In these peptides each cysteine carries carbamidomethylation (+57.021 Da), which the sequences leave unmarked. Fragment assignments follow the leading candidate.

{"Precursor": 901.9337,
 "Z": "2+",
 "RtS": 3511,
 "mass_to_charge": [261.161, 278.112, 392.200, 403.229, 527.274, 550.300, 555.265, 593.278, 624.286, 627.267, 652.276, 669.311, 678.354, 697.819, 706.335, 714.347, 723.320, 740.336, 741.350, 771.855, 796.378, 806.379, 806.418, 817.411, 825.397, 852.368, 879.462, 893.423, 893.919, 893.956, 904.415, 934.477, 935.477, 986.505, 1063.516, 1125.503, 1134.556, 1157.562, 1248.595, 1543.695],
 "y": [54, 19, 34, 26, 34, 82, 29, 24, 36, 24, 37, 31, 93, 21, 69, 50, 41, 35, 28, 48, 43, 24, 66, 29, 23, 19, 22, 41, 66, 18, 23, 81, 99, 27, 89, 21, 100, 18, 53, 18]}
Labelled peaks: b2 at 261.161, int(YN) at 278.112, b3 at 392.200, y3 at 403.229, y4 at 550.300, b4 at 555.265, b5-NH3 at 652.276, b5 at 669.311, y5 at 678.354, y11-NH3^2 at 697.819, y11^2 at 706.335, b6-NH3 at 723.320, b6 at 740.336, y12^2 at 771.855, y6 at 806.418, b7-NH3 at 852.368, p-NH3^2 at 893.423, p-NH3^2+i at 893.919, y7 at 934.477, y8 at 1063.516, b9 at 1125.503, y9 at 1134.556, y10 at 1248.595
Suggested sequence: LFMYNAEQQQFVER
Probability: 99%
Modified residues: none
Molecular formula: C81H119N21O24S
Calculated monoisotopic mass: 1801.8458 Da
Precursor error: +3.9 ppm
Share of listed intensity explained: 68%
Bonds covered: 10 of 13
Measured neutral mass: 1801.853 Da

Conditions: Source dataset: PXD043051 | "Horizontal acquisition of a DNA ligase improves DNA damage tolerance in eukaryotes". The sample is from Adineta vaga. Experimental condition: material: whole animal soluble protein extract. For digestion, trypsin was used. Mass spectrometer: timsTOF Pro.